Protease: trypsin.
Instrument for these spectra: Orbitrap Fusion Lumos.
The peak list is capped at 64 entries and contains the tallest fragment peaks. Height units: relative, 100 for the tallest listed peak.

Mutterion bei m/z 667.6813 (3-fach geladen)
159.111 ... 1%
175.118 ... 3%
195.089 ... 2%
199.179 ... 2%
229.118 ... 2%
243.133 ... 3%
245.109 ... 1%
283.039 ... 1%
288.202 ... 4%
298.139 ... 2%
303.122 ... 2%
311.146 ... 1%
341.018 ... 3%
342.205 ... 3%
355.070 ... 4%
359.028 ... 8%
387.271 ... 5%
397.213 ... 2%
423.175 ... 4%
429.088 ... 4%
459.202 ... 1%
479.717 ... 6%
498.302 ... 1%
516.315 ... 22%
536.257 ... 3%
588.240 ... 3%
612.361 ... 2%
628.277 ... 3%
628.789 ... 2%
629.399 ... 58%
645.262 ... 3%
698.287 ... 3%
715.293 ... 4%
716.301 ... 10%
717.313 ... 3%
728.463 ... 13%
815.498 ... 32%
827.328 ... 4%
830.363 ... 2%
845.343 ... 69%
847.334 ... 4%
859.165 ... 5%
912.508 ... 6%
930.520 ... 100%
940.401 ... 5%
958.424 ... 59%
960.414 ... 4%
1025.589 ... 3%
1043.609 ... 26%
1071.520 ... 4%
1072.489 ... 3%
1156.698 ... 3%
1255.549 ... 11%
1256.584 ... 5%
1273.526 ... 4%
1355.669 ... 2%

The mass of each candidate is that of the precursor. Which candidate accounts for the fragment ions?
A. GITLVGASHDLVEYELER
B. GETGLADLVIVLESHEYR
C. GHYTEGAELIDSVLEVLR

Result: C, GHYTEGAELIDSVLEVLR.

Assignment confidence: 0.99
Peak annotations:
  175.12 y1
  195.09 b2
  229.12 int ID
  243.13 int EL
  288.20 y2
  342.21 int LID
  387.27 y3
  423.18 b8^2+
  459.20 b4
  479.72 b9^2+
  498.30 y4-H2O
  516.32 y4
  536.26 b10^2+
  588.24 b5
  612.36 y5-NH3
  628.28 b12-H2O^2+
  629.40 y5
  645.26 b6
  698.29 b7-H2O
  716.30 b7
  728.46 y6
  815.50 y7
  827.33 b8-H2O
  845.34 b8
  912.51 y8-H2O
  930.52 y8
  940.40 b9-H2O
  958.42 b9
  1025.59 y9-H2O
  1043.61 y9
  1071.52 b10
  1156.70 y10
  1255.55 b12-H2O